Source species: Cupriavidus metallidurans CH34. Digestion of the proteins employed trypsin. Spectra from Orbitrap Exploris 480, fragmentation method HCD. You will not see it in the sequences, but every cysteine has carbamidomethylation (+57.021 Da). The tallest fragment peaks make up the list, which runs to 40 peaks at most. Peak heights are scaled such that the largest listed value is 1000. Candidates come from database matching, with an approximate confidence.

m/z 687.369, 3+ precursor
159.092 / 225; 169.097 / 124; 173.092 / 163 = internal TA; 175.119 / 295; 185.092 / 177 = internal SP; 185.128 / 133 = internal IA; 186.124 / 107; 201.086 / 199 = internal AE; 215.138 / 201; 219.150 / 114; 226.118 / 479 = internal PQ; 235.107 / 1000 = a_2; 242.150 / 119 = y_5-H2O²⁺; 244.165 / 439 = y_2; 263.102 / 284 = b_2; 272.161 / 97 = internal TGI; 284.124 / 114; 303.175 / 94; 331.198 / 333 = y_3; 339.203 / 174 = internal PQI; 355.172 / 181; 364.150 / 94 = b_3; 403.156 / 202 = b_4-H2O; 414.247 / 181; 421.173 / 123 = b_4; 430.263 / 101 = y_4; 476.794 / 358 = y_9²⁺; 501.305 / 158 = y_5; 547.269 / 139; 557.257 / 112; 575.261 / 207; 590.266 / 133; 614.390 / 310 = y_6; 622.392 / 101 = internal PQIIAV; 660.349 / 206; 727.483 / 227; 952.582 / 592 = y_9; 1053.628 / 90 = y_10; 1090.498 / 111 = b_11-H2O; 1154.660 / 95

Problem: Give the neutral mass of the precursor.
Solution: M = (m/z − 1.00728) × 3 = 2059.085 Da.

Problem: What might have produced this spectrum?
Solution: DFTGIAETATTPQIIAVSPK (99%)